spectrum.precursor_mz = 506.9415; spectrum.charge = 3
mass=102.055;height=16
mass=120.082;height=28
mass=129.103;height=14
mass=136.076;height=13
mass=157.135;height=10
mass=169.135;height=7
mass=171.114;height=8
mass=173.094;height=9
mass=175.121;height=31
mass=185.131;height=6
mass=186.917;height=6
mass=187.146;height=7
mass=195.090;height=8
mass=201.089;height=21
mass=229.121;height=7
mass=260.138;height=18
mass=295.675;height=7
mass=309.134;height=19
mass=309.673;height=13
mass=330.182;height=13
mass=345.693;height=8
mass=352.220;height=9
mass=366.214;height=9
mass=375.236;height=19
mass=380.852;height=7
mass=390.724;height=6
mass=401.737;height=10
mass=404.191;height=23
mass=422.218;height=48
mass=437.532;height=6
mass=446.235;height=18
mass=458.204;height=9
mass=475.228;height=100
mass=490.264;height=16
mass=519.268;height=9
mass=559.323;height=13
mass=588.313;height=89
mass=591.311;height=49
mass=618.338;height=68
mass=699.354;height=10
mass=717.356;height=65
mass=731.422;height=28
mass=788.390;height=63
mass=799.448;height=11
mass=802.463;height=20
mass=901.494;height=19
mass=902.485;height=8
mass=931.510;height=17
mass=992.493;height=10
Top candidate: GHNLPVLAEIANDR
Match probability: 0.99
Mods: none
Molecular formula: C65H107N21O21
Theoretical neutral mass: 1517.7950 Da
Mass error: +5.0 ppm
Share of listed intensity explained: 72%
Bond coverage: 11 of 13
Protein: (4Fe-4S)-binding protein (C3Y92_04250, A0A4P6HHA3)
Residues: 249-262
Stretches of unproven order: G1-H2, N12-D13
Fragment ions: 175.121 [y1] | 404.191 [y3] | 475.228 [y4] | 588.313 [y5] | 717.356 [y6] | 788.390 [y7] | 901.494 [y8] | 195.090 [b2] | 309.134 [b3] | 422.218 [b4] | 519.268 [b5] | 260.138 [b5(2+)] | 618.338 [b6] | 309.673 [b6(2+)] | 731.422 [b7] | 366.214 [b7(2+)] | 802.463 [b8] | 401.737 [b8(2+)] | 931.510 [b9] | 458.204 [y4-NH3] | 699.354 [y6-H2O] | 157.135 [int(LA-CO)] | 173.094 [int(AE-CO)] | 185.131 [int(LA)] | 201.089 [int(AE)] | 102.055 [imm(E)]

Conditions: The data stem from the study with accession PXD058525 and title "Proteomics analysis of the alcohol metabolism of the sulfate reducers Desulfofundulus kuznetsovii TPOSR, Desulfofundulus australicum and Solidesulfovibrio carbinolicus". Experimental condition: material: cells; genotype: wild type; treatment: electron donor: methanol; dose: 20 mM; medium: sulfate basal medium with cobalt and vitamin B12; time: mid-exponential phase. Proteolysis: trypsin. Mass spectrometer: Orbitrap Exploris 480. Fragmentation method: HCD.